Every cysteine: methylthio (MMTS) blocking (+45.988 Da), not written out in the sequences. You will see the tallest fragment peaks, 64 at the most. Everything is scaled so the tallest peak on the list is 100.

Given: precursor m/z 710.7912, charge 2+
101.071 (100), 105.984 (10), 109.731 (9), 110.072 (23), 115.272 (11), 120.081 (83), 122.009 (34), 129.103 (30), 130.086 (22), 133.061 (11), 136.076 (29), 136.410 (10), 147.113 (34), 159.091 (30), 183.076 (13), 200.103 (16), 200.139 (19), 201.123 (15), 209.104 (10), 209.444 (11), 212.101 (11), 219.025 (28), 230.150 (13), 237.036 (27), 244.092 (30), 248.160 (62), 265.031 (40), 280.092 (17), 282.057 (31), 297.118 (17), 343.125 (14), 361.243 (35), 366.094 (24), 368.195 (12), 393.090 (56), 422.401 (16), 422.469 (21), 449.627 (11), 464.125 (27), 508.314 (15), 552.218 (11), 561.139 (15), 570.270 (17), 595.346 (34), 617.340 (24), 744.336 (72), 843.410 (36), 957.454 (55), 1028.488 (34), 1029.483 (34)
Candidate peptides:
* CDQANVCSFLTK (0.99)
Modifications: only the fixed ones | Intensity explained: 68% | Bond coverage: 10 of 11 | Source protein: Uncharacterized protein LOC103506671 (LOC103506671, A0A1S3CWQ4) | Protein's organism: Diaphorina citri | Measured neutral mass: 1419.568 Da
What each peak is: 101.071 = immonium Q, 120.081 = immonium F, 122.009 = a1, 129.103 = y1-H2O, 130.086 = y1-NH3, 147.113 = y1, 200.103 = int QA, 230.150 = y2-H2O, 237.036 = a2, 244.092 = int DQ, 248.160 = y2, 265.031 = b2, 361.243 = y3, 393.090 = b3, 464.125 = b4, 508.314 = y4, 561.139 = b5-NH3, 570.270 = y10-NH3++, 595.346 = y5, 744.336 = y6, 843.410 = y7, 957.454 = y8, 1028.488 = y9, 1029.483 = y9 isotope

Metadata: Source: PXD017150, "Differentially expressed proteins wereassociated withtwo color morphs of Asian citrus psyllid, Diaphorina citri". This sample is of Diaphorina citri origin. Digested with trypsin. The data come from Q Exactive.